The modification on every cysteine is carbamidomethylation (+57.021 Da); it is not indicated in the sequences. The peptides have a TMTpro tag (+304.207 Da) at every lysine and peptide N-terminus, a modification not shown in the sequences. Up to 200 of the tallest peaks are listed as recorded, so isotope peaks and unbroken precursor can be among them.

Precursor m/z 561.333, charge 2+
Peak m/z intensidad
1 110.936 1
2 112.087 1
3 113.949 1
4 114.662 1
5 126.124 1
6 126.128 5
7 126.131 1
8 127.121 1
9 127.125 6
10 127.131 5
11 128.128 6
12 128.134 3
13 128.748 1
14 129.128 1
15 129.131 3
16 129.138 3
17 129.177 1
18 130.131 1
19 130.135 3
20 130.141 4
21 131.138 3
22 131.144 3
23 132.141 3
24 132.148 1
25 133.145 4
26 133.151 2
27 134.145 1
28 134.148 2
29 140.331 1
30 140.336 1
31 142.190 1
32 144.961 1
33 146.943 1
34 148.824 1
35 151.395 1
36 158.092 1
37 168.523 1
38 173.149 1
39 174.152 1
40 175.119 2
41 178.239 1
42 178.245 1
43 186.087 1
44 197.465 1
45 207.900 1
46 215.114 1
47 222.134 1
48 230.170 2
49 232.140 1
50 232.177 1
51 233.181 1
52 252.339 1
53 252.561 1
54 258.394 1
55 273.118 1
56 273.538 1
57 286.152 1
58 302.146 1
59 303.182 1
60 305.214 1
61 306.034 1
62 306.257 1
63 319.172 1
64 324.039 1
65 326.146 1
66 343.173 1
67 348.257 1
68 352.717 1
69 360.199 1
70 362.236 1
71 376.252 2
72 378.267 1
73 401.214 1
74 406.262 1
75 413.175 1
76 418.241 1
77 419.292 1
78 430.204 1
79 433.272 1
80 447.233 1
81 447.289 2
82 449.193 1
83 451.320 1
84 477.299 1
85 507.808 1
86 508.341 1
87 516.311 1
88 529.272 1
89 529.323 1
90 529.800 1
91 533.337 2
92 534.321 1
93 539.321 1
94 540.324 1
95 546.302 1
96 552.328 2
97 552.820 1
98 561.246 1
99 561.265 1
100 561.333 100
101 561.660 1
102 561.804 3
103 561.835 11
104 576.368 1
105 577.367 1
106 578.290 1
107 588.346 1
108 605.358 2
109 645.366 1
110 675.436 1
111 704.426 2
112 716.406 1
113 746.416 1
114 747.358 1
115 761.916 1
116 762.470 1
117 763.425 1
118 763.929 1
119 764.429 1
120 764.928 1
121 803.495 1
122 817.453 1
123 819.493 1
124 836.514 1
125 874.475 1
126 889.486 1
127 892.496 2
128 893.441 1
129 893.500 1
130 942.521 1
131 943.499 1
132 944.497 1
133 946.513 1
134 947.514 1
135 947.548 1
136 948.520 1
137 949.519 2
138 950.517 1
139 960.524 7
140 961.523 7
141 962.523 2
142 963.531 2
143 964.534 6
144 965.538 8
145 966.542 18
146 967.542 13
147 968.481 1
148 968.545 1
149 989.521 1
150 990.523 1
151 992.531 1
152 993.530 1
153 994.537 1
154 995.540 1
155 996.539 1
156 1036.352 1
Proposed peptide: TQAVVSGR - 0.99
Elemental formula: C41[13C]7H85N13[15N]2O15
Monoisotopic mass: 1120.6525 Da
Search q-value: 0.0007
Source protein: YTH domain-containing protein 1 (YTHDC1, Q96MU7)
Taxon: Homo sapiens
Peak annotations:
parent(2+) 561.333
parent(2+)+i 561.835
reporter 127.125
reporter 128.128
reporter 126.128
reporter 127.131
reporter 130.141
reporter 133.145
reporter 131.138
reporter 130.135
reporter 132.141
reporter 129.131
reporter 128.134
reporter 129.138
reporter 131.144
y1 175.119
reporter 134.148
reporter 133.151
b3 605.358
b4 704.426
parent-H2O(2+) 552.328
reporter 132.148
b5 803.495
y1-NH3 158.092
tag ion 305.214
b1 406.262
y7 716.406
y3-NH3 302.146
y3 319.172
b2 534.321
parent-NH3(2+) 552.820
y2-NH3 215.114
y4 418.241
b2-H2O 516.311
b7 947.548
R-NH3 immonium 112.087
y6 588.346
a1 378.267
y4-NH3 401.214
reporter 129.128
reporter 130.131
y2 232.140
reporter 126.131
reporter 127.121
reporter 134.145
reporter 126.124

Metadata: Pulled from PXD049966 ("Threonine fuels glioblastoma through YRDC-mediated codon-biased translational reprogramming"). The origin of the sample is Homo sapiens. Experimental condition: strain: GSC456; material: glioblastoma stem cells; health: glioblastoma; fraction: 04. The proteins underwent trypsin digestion. Acquired on Orbitrap Fusion Lumos with HCD.